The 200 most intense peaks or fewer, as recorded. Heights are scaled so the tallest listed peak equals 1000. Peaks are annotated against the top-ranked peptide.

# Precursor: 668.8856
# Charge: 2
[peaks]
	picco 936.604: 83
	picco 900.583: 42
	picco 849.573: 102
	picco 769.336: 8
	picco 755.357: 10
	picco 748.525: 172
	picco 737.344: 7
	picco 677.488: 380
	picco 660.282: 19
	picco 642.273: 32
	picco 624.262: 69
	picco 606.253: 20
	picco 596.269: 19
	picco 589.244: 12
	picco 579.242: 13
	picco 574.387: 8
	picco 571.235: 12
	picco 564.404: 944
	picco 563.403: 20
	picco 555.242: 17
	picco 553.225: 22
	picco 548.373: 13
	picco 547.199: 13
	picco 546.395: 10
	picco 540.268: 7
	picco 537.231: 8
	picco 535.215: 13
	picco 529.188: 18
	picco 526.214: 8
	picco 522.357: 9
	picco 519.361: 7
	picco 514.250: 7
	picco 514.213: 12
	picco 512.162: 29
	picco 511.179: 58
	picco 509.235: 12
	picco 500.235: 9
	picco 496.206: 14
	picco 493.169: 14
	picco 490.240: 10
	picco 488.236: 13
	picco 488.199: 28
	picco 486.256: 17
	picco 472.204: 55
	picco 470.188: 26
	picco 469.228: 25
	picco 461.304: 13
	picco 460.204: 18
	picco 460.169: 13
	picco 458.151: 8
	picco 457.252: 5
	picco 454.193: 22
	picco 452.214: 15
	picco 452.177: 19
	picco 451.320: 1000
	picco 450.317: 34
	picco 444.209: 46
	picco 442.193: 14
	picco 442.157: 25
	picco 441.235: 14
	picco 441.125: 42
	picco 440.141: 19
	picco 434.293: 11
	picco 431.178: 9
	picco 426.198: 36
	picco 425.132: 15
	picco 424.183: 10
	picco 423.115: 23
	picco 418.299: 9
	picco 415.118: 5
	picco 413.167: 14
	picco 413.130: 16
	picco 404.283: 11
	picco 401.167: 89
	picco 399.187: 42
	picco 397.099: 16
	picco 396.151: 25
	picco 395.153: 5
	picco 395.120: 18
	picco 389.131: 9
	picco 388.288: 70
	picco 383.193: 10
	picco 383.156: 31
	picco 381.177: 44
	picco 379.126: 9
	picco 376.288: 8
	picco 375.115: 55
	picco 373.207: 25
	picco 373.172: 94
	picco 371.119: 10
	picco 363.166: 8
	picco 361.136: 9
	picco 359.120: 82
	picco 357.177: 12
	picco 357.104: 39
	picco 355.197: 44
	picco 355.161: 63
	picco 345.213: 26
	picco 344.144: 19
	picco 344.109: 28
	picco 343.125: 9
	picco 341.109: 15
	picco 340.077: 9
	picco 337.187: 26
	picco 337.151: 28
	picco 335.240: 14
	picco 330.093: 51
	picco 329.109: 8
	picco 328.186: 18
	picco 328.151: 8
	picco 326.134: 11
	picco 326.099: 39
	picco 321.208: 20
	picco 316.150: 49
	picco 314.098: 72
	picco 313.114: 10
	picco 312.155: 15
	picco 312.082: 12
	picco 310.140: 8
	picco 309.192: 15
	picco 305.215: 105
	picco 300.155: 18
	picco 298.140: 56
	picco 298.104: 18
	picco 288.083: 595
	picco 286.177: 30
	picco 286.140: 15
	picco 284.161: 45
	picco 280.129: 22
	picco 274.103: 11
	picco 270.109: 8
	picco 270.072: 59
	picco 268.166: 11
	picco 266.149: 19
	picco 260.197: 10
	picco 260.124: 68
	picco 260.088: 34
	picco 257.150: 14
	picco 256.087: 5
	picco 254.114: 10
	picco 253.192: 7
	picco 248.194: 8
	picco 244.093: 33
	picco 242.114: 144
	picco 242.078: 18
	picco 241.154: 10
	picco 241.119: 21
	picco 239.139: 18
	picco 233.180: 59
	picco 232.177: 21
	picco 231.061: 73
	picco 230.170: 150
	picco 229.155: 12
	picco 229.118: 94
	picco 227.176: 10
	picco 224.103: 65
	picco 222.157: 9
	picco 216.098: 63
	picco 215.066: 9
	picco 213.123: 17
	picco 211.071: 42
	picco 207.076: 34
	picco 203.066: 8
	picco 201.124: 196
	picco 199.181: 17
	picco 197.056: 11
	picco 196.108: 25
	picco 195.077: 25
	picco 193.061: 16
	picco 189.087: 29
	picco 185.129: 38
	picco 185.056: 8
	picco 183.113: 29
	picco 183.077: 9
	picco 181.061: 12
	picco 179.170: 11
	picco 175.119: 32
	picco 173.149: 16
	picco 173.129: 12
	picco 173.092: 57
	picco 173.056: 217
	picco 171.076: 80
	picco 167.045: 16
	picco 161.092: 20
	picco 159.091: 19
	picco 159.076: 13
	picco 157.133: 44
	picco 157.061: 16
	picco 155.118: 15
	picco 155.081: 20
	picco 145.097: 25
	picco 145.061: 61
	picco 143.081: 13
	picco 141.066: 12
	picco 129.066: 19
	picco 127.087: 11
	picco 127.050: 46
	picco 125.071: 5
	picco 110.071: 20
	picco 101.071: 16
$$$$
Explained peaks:
451.32  y1 +K(+304.21)
564.40  y2 +L
677.49  y3 +I
748.53  y4 +A
849.57  y5 +T
936.60  y6 +S
173.06  b2 +GD
288.08  b3 +D
401.17  b4 +L
488.20  b5 +S
589.24  b6 +T
660.28  b7 +A
434.29  y1-NH3
546.40  y2-H2O
270.07  b3-H2O
383.16  b4-H2O
470.19  b5-H2O
571.24  b6-H2O
642.27  b7-H2O
755.36  b8-H2O
145.06  a2
260.09  a3
373.17  a4
460.20  a5
145.10  internal-TA-CO
155.08  internal-TA-H2O
157.13  internal-AI-CO
161.09  internal-ST-CO
171.08  internal-ST-H2O
173.09  internal-TA
173.13  internal-LS-CO
183.11  internal-LS-H2O
185.13  internal-AI
189.09  internal-ST
199.18  internal-IL-CO
201.12  internal-LS
203.07  internal-DD-CO
227.18  internal-IL
229.12  internal-DL
231.06  internal-DD
242.11  internal-STA-H2O
260.12  internal-STA
268.17  internal-TAI-H2O
286.18  internal-TAI
298.14  internal-DLS-H2O
316.15  internal-DLS
344.14  internal-DDL
373.21  internal-LSTA
431.18  internal-DDLS
305.22  intact tag
Likeliest peptide: GDDLSTAILK(+304.21), very high, 99%
Modifications: a TMTpro tag on K10
Molecular formula: C52[13C]7H102N12[15N]2O20
Share of listed intensity explained: 62%
Bond coverage: 8 of 9
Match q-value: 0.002
Protein match: Transitional endoplasmic reticulum ATPase (VCP, P55072)
Protein's organism: Homo sapiens
Neutral mass: 1335.757 Da

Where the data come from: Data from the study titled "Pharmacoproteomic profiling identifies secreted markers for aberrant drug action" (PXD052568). Species sampled: Homo sapiens. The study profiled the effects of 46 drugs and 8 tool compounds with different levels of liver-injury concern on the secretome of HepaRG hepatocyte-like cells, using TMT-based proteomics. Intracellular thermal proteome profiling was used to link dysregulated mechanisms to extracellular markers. The sample: strain: HepaRG. Proteolysis was carried out with trypsin.